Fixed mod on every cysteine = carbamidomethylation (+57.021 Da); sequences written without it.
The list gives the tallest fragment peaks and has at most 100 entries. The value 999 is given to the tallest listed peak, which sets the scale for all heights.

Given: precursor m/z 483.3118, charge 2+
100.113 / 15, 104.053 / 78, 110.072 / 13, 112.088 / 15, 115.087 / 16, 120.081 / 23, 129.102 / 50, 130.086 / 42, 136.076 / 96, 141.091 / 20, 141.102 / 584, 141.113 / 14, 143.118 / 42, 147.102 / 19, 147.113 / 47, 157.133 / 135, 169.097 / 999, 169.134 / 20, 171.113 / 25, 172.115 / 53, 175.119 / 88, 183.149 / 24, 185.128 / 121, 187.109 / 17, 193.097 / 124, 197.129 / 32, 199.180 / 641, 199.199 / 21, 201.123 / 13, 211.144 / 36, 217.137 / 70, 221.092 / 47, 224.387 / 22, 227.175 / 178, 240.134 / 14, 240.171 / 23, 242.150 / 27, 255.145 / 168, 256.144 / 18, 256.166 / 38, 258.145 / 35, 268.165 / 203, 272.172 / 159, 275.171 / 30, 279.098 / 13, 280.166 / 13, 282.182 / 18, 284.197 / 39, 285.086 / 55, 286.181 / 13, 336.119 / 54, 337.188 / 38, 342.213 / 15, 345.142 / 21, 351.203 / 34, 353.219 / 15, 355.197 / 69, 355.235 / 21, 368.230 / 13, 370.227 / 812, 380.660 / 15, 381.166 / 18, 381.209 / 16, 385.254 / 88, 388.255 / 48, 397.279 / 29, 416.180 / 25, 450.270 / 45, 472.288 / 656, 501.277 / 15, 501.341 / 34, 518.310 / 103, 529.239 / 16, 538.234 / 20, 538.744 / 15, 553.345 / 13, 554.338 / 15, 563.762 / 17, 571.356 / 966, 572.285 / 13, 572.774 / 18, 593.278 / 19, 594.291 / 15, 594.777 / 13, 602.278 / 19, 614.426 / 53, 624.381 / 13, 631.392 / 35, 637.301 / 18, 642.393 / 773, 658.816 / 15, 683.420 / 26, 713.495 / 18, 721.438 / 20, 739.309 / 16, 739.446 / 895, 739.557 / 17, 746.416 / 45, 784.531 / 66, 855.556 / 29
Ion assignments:
m/z 175.119: y1
m/z 272.172: y2
m/z 385.254: y3
m/z 472.288: y4
m/z 571.356: y5
m/z 286.181: y5++
m/z 642.393: y6
m/z 739.446: y7
m/z 370.227: y7++
m/z 227.175: b2
m/z 255.145: y2-NH3
m/z 368.230: y3-NH3
m/z 553.345: y5-H2O
m/z 624.381: y6-H2O
m/z 721.438: y7-H2O
m/z 199.180: a2
m/z 141.102: PA-CO internal
m/z 143.118: AV-CO internal
m/z 169.097: PA internal
m/z 171.113: AV internal
m/z 183.149: LP-CO internal
m/z 187.109: VS internal
m/z 201.123: SI internal
m/z 211.144: LP internal
m/z 240.134: AVS-H2O internal
m/z 258.145: AVS internal
m/z 268.165: PAV internal
m/z 282.182: LPA internal
m/z 355.197: PAVS internal
m/z 112.088: immonium R-NH3
Ranked matches:
- LLPAVSIPR [0.99]
Modifications: none; Elemental formula: C45H80N12O11; Precursor error: +2.2 ppm; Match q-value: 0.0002; Source protein: Uncharacterized protein (CHLRE_03g176600v5, A0A2K3DXH3); Protein's organism: Chlamydomonas reinhardtii; Measured neutral mass: 964.609 Da

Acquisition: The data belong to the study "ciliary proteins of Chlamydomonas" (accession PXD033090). Species sampled: Chlamydomonas reinhardtii. Sample conditions: strain: 21gr (CC-1690, mt+); genotype: wild type; material: cilia. The proteins were cleaved with trypsin. How were the spectra acquired? On Q Exactive HF, using HCD.